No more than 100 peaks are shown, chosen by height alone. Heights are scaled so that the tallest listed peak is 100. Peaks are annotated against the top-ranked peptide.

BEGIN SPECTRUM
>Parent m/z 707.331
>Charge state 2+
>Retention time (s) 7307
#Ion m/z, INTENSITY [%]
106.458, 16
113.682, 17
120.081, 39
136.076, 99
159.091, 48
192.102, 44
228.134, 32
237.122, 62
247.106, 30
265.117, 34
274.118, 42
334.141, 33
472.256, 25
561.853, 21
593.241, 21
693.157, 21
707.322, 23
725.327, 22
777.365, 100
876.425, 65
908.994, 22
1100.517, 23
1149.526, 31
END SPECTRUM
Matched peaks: imm. Y 136.076, imm. W 159.091, a2 237.122, b2-H2O 247.106, b2 265.117, internal SW 274.118, b3-H2O 334.141, y5 593.241, precursor^2 707.322, y7 777.365, y8 876.425, y10 1149.526
Best match: YTSWVAIDDESK 90%
Elemental formula: C63H92N14O23
Calculated mass: 1412.6460 Da
Explained intensity: 67%
Cleavages seen: 4 of 11
Protein: VWFA domain-containing protein (LOC112285653, A0A2K1K686)
Taxon: Physcomitrium patens
Stretches of unproven order: Y1-T2, S3-W4, A6-I7, D8-K12

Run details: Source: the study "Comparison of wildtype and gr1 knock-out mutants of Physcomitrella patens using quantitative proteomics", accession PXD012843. The sample material stems from Physcomitrium patens. The protease used was trypsin. Acquisition: HCD on Q Exactive.